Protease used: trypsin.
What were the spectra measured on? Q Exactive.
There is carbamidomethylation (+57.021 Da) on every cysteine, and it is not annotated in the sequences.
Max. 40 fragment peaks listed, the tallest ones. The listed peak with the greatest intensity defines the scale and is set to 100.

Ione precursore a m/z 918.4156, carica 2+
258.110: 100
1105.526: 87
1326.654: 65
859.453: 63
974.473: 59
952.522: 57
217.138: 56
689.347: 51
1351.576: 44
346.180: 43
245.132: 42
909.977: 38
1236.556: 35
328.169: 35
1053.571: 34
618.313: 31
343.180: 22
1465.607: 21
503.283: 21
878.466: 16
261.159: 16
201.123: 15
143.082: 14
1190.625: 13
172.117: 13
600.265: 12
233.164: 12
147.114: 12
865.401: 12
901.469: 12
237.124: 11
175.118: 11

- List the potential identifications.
  AADLNDMMDGLADDQIK (confidence 0.99)

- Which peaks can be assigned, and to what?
  y1 at 147.114, y4 at 503.283, y5 at 618.313, y6 at 689.347, y8 at 859.453, y9 at 974.473, y10 at 1105.526, y11 at 1236.556, y12 at 1351.576, y13 at 1465.607, b2 at 143.082, b3 at 258.110, b6 at 600.265

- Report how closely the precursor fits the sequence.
  Theory gives m/z 918.4111; the error is then +4.9 ppm.